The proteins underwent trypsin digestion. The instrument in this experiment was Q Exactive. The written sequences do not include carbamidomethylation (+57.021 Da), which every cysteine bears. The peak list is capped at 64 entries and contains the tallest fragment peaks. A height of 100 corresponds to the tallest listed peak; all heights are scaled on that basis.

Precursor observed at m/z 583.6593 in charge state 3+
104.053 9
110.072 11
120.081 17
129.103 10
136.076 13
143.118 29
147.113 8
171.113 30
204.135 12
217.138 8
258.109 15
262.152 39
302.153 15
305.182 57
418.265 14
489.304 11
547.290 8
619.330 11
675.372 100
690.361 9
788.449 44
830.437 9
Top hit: VAMLGFAASLLGEAITGK
Posterior probability: 0.90
Lower-ranked matches: VAMIGFAASLLGEALTGK (0.10)
The sequence fits with Ile and with Leu.
Modifications: none | Molecular formula: C79H133N19O23S | Theoretical neutral mass: 1747.9542 Da | Error: +1.0 ppm | Matched intensity: 83% | Backbone bonds with an ion: 11 of 17 | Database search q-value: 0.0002 | Order taken from the database: V1-A2, L4-F6, A8-L10, G12-E13
Labelled peaks (top candidate): y1 147.113, y2 204.135, y3 305.182, y4 418.265, y5 489.304, y7 675.372, y8 788.449, b2 171.113, b3 302.153, b6 619.330, b7 690.361, y1-H2O 129.103, b9-H2O 830.437, a2 143.118, internal-GEA 258.109, imm. M 104.053, imm. F 120.081